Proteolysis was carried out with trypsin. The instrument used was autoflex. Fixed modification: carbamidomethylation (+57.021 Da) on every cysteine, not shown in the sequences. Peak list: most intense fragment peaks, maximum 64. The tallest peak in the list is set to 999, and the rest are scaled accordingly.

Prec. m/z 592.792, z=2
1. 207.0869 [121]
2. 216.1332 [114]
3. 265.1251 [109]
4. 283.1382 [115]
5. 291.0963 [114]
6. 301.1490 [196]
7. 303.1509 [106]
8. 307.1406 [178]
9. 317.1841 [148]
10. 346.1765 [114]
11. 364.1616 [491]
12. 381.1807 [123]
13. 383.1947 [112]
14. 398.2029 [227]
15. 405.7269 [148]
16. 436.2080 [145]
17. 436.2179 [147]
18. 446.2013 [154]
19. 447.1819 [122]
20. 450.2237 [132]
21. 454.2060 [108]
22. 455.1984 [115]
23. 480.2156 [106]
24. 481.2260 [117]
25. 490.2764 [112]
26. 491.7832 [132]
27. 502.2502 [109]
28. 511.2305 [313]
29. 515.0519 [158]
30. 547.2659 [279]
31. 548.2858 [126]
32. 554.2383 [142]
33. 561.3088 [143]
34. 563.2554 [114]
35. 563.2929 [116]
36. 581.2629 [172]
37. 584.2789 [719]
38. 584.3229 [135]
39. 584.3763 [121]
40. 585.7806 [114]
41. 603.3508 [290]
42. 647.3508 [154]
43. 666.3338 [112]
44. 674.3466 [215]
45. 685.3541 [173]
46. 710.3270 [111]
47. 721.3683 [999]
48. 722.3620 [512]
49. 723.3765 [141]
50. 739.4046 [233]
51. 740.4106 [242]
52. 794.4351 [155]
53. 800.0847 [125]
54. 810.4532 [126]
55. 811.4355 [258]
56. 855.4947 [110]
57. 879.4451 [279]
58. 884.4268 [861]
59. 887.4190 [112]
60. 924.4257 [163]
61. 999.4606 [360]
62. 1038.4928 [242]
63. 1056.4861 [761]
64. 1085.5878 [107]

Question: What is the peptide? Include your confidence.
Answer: KGDYPLFGCK
Confidence: near certain
Close rivals: none in contention

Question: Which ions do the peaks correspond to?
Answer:
- 283.1382: b3-18
- 301.1490: b3
- 307.1406: y2
- 364.1616: y3
- 446.2013: b4-18
- 447.1819: b4-17
- 511.2305: y4
- 584.2789: p-17^2
- 674.3466: b6
- 721.3683: y6
- 884.4268: y7
- 999.4606: y8
- 1056.4861: y9

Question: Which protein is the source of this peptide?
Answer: mRNA cap guanine-N(7) methyltransferase (RNMT, O43148), residues 348 to 357.

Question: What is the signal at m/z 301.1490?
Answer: mz=301.1490; ion=b3; description=the first 3 residues (KGD), charge 1+